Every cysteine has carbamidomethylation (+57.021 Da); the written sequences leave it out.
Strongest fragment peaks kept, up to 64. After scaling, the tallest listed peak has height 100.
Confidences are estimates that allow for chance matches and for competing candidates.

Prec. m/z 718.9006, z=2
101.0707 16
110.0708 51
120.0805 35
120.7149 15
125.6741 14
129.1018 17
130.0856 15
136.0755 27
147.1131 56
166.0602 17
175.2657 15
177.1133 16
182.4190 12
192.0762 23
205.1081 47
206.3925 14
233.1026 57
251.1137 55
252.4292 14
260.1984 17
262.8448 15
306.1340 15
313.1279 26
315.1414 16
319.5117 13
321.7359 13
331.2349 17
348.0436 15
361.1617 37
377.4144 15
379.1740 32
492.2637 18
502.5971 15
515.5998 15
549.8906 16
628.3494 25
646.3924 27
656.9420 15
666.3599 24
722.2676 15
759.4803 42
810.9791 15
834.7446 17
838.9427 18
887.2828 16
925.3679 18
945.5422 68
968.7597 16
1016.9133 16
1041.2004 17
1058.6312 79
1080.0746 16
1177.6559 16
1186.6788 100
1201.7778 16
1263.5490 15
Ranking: {"[Acetyl]-AHQLWLSVEALK": "99%"}
Theoretical neutral mass: 1435.7823 Da
Mass error: +3.0 ppm
Cleavages seen: 6 of 11
Protein's organism: Homo sapiens
Peak identities: 101.0707 = immonium Q; 110.0708 = immonium H; 129.1018 = y1-H2O; 130.0856 = y1-NH3; 147.1131 = y1; 233.1026 = b2-H2O; 251.1137 = b2; 260.1984 = y2; 331.2349 = y3; 361.1617 = b3-H2O; 379.1740 = b3; 492.2637 = b4; 945.5422 = y8; 1058.6312 = y9; 1186.6788 = y10

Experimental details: organism=Homo sapiens. Enzyme used for proteolysis: trypsin. Acquired with HCD fragmentation.